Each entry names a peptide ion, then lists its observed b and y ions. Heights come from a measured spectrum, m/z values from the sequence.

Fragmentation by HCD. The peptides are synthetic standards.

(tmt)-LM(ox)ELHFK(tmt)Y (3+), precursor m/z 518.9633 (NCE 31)
    182.0812(5) "y1"
    343.2543(4) "b1"
    412.2368(31) "y4^2+"
    435.2413(25) "b5^2+"
    468.7789(19) "y5^2+"
    490.2897(5) "b2"
    508.7755(5) "b6^2+"
    539.3391(51) "y2"
    606.8179(3) "y7^2+"
    619.3323(41) "b3"
    686.4075(100) "y3"
    687.4044(32) "b7^2+"
    732.4163(39) "b4"
    823.4664(22) "y4"
    869.4752(4) "b5"
    936.5505(1) "y5"

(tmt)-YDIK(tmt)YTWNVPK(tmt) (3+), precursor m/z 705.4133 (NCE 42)
    376.2757(39) "y1"
    393.2336(17) "b1"
    473.3285(100) "y2"
    489.8049(14) "b4^2+"
    508.2605(41) "b2"
    571.3365(9) "b5^2+"
    572.3969(11) "y3"
    621.3445(10) "b3"
    621.8604(12) "b6^2+"
    686.4398(6) "y4"
    714.9000(6) "b7^2+"
    747.4477(5) "y8^2+"
    771.9215(27) "b8^2+"
    803.9897(4) "y9^2+"
    821.4557(9) "b9^2+"
    872.5192(4) "y5"
    978.6024(5) "b4"
    1242.7135(3) "b6"
    1542.8357(2) "b8"

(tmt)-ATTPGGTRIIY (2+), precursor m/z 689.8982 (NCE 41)
    182.0812(7) "y1"
    295.1652(4) "y2"
    301.2073(62) "b1"
    402.2550(54) "b2"
    438.7505(1) "y8^2+"
    486.2772(71) "b8^2+"
    503.3027(100) "b3"
    542.8193(7) "b9^2+"
    564.3504(9) "y4"
    599.3613(7) "b10^2+"
    600.3555(2) "b4"
    657.3769(28) "b5"
    665.3981(3) "y5"
    714.3984(34) "b6"
    722.4196(5) "y6"
    779.4410(8) "y7"
    815.4460(21) "b7"
    876.4938(49) "y8"
    971.5472(2) "b8"
    977.5414(9) "y9"
    1078.5891(19) "y10"

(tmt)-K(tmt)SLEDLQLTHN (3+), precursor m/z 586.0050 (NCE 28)
    270.1197(75) "y2"
    371.1674(25) "y3"
    516.3105(75) "b5^2+"
    572.8525(25) "b6^2+"
    636.8818(100) "b7^2+"
    693.4238(75) "b8^2+"
    743.9477(100) "b9^2+"